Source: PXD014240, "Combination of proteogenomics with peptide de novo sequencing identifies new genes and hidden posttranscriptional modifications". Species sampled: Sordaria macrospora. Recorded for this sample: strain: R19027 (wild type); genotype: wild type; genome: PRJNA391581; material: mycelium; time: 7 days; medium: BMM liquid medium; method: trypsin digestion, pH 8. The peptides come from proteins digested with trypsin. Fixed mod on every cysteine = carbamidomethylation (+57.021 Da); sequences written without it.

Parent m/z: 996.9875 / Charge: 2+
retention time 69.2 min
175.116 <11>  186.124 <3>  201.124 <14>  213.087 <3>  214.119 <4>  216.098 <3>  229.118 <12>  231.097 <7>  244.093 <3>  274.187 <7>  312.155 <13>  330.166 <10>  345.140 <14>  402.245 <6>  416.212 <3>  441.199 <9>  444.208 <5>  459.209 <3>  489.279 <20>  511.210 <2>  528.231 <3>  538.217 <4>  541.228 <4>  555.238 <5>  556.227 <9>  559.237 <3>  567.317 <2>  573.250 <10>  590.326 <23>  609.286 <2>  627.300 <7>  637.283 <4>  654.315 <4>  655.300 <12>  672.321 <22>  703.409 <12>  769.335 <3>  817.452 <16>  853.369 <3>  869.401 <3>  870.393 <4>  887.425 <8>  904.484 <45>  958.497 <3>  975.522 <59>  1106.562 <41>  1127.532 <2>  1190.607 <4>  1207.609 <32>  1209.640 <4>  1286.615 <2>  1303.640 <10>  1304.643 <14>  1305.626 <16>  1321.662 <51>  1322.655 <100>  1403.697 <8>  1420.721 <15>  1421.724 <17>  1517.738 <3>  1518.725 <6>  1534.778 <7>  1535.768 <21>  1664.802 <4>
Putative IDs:
- DLTENVNTMASNLTSQVR (99%)
Chemical formula: C80H137N25O32S; Matched intensity: 70%; Cleavages seen: 15 of 17; Taxon: Sordaria macrospora; Stretches of unproven order: D1-L2, V17-R18
Explained peaks: 186.124 internal NV-CO; 201.124 a2; 213.087 internal TE-H2O; 214.119 internal NV; 216.098 internal NT; 229.118 b2; 231.097 internal TE; 244.093 internal EN; 274.187 y2; 312.155 b3-H2O; 330.166 b3; 345.140 internal TEN; 402.245 y3; 416.212 internal SNLT; 441.199 b4-H2O; 444.208 internal TENV; 459.209 b4; 489.279 y4; 555.238 b5-H2O; 556.227 b5-NH3; 573.250 b5; 590.326 y5; 654.315 b6-H2O; 672.321 b6; 703.409 y6; 769.335 b7-NH3; 817.452 y7; 869.401 b8-H2O; 904.484 y8; 958.497 y9-NH3; 975.522 y9; 1106.562 y10; 1207.609 y11; 1303.640 y12-H2O; 1304.643 y12-H2O M+1; 1321.662 y12; 1403.697 y13-NH3; 1420.721 y13; 1421.724 y13 M+1; 1517.738 y14-NH3; 1534.778 y14